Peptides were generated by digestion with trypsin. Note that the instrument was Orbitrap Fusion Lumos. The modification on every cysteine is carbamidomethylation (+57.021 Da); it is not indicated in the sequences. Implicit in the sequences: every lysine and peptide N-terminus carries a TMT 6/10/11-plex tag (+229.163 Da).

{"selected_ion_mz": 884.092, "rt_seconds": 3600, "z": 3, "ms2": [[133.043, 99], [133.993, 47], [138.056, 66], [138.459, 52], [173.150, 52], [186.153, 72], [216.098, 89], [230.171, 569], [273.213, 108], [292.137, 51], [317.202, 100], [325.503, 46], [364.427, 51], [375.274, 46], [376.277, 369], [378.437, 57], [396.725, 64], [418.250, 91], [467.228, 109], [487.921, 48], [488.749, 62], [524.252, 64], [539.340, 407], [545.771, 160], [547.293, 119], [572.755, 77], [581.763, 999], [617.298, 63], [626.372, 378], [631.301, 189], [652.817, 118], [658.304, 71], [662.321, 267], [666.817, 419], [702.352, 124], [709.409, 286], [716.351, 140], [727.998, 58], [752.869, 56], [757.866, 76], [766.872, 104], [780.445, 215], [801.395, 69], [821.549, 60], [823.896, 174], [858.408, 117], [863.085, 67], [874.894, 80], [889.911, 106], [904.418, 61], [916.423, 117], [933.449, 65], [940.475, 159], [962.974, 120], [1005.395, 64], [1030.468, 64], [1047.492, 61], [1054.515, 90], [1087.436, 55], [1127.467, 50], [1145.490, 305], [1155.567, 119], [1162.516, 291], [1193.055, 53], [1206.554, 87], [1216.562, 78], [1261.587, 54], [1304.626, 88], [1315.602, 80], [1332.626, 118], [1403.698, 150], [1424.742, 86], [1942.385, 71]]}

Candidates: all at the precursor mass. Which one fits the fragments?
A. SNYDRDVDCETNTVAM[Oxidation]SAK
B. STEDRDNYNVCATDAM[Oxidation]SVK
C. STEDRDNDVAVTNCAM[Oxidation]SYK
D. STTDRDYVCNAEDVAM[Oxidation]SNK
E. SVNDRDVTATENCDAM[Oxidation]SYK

Selected: C, STEDRDNDVAVTNCAM[Oxidation]SYK.

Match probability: 99%
Annotated peaks:
  376.277 y1
  539.340 y2
  626.372 y3
  317.202 b1
  418.250 b2
  547.293 b3
  662.321 b4
  933.449 b6
  467.228 b6++
  1047.492 b7
  524.252 b7++
  1162.516 b8
  581.763 b8++
  1261.587 b9
  631.301 b9++
  1332.626 b10
  666.817 b10++
  716.351 b11++
  766.872 b12++
  823.896 b13++
  709.409 y4-CH4SO
  780.445 y5-CH4SO
  940.475 y6-CH4SO
  1054.515 y7-CH4SO
  1155.567 y8-CH4SO
  1424.742 y11-CH4SO
  801.395 b5-NH3
  916.423 b6-NH3
  1030.468 b7-NH3
  1145.490 b8-NH3
  572.755 b8-H2O++
  1315.602 b10-NH3
  658.304 b10-NH3++
  757.866 b12-H2O++
  1304.626 a10
  216.098 int(TN)
  133.043 imm. C(cam)
  230.171 tag ion